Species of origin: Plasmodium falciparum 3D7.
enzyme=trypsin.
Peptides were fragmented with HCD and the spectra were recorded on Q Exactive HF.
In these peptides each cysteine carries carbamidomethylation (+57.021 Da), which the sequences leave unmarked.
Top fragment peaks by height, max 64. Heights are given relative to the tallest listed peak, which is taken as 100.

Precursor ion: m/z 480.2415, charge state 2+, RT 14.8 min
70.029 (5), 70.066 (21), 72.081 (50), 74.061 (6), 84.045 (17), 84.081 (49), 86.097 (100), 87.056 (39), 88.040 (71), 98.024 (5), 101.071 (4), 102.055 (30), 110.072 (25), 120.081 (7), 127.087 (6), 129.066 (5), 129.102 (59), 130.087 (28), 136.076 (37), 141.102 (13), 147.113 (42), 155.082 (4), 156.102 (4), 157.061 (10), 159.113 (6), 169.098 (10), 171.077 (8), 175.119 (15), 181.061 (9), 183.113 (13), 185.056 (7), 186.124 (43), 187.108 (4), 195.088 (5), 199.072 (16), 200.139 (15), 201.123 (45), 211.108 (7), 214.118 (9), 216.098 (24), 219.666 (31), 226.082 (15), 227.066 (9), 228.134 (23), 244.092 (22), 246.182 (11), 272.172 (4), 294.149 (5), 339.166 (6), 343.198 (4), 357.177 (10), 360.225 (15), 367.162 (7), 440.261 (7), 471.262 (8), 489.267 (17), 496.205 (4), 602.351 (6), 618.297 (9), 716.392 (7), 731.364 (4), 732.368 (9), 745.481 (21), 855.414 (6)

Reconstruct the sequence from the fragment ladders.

The precursor is at m/z 480.2415, its charge is 2+, and its neutral mass is 958.468 Da.

The y-ion series, read from the C-terminus, with a start of 19.018 (water plus a proton):
y1 147.113: +128.095 = K
y2 246.182: +99.069 = V
y3 360.225: +114.043 = N
y4 489.267: +129.042 = E
y5 602.351: +113.084 = L/I
y6 716.392: +114.041 = N
Subtract the last y ion from the whole peptide (MH+): 243.08 = a mass that would fit D + Q, or E + N, or G + W

Partial sequence: [gap 243.08]NLENVK. Mass does not tell L from I, so L stands for either.

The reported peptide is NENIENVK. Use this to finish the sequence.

NE weighs 243.086, for the gap of 243.08.
The whole peptide comes to 958.472 Da, against 958.468 measured.

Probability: 0.99
Assignments:
86.097,imm. L/I
129.102,y1-H2O
72.081,imm. V
84.081,imm. K-NH3
147.113,y1
87.056,a1
102.055,imm. E
130.087,y1-NH3
216.098,a2
244.092,b2
489.267,y4
84.045,imm. E-H2O
360.225,y3
226.082,b2-H2O
246.182,y2
357.177,int(ENI)
227.066,b2-NH3
471.262,y4-H2O
716.392,y6
602.351,y5
339.166,int(ENI-H2O)
343.198,y3-NH3